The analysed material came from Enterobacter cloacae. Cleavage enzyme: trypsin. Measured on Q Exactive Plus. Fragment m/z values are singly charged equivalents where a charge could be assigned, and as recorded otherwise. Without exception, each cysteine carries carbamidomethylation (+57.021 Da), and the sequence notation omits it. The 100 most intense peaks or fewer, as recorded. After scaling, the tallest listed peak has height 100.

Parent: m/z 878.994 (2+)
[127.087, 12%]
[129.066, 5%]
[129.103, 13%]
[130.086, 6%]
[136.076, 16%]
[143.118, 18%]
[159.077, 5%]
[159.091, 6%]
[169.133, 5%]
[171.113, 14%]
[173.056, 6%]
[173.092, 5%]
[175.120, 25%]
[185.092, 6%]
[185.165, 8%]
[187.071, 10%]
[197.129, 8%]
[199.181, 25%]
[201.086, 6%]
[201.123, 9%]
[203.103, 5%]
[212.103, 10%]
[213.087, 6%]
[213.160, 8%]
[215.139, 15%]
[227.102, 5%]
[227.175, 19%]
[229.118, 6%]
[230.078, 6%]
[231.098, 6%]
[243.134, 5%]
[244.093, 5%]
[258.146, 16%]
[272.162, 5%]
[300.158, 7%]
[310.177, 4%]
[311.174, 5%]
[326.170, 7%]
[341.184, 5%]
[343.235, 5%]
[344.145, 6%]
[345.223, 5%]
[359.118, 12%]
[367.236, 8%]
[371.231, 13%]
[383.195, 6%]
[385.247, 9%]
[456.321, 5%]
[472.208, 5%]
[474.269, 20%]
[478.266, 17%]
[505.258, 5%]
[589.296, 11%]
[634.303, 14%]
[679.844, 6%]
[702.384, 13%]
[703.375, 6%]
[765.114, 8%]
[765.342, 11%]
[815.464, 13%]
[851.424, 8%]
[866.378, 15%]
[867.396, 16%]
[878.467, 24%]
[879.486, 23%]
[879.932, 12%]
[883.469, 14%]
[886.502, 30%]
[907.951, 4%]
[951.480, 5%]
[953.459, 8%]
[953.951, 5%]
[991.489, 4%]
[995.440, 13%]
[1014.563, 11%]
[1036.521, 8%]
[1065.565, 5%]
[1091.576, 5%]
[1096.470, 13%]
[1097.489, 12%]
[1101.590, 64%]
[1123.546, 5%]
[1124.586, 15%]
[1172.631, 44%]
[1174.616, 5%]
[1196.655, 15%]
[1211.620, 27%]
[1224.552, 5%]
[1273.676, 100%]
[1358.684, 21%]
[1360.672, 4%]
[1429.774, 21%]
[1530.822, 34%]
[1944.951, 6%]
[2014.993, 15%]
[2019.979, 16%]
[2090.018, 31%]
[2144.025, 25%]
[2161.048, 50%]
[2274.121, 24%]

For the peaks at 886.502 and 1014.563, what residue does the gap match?
Measured gap 128.061 versus residue mass 128.059: a match to glutamine (Q).

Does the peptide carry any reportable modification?
Negative.

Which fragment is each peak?
| m/z | ion |
|---|---|
| 175.12 | y1 |
| 199.18 | a2 |
| 227.18 | b2 |
| 258.15 | internal TGV |
| 272.16 | internal ITG |
| 300.16 | internal EAV |
| 345.22 | y3 |
| 367.24 | b4-18 |
| 371.23 | internal ITGV |
| 385.25 | b4 |
| 474.27 | y4 |
| 589.30 | y5 |
| 702.38 | y6 |
| 815.46 | y7 |
| 886.50 | y8 |
| 1014.56 | y9 |
| 1101.59 | y10 |
| 1172.63 | y11 |
| 1273.68 | y12 |
| 1429.77 | y14 |
| 1530.82 | y15 |

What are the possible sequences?
IITGVTASQALLDEAVR [very strong, 99%]

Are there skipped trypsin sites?
Zero.

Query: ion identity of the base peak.
m/z 1273.676 corresponds to y12, i.e. the last 12 residues (TASQALLDEAVR), charge 1+.